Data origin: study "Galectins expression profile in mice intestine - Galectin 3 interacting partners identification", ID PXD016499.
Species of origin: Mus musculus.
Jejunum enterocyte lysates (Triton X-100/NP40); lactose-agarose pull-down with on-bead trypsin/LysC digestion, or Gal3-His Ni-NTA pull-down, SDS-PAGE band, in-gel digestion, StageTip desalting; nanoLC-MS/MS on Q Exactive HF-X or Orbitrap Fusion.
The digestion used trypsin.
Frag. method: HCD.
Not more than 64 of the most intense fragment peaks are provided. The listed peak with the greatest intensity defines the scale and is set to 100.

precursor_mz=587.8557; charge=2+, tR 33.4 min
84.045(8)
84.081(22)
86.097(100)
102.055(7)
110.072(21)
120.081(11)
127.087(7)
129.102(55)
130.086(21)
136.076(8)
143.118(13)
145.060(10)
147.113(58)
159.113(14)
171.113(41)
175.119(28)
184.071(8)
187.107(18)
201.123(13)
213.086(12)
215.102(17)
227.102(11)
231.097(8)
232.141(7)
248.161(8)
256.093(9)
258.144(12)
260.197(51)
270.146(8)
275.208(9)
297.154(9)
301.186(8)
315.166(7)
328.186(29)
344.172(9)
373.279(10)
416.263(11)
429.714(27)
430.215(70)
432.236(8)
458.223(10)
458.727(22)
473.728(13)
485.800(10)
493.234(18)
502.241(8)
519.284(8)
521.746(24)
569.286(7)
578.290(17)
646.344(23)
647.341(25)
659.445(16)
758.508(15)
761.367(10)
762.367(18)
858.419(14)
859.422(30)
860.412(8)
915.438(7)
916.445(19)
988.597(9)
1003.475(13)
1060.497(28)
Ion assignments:
  84.045 immonium E-H2O
  84.081 immonium K-NH3
  86.097 immonium L/I
  102.055 immonium E
  129.102 y(1)-H2O
  130.086 y(1)-NH3
  147.113 y(1)
  159.113 a(2)
  187.107 b(2)
  270.146 b(3)-H2O
  275.208 y(2)
  485.800 y(9)-H2O 2+
  659.445 y(6)
  758.508 y(7)
  988.597 y(9)
Peptide: VSTEVTLAVKK (confident, 99%)
Monoisotopic mass: 1173.6969 Da; Intensity explained: 31%; Bonds covered: 5 of 10; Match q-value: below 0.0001; Measured neutral mass: 1173.697 Da; Order taken from the database: V1-S2, T3-E4, T6-V9
Further peaks fit a co-eluting peptide: LGSGPDGAEEIK, charge 2, m/z 586.79; its peaks: b(2) 171.113, b(3) 258.144, y(2) 260.197, b(4) 315.166, y(6) 646.344, y(7) 761.367, y(8) 858.419, y(9) 915.438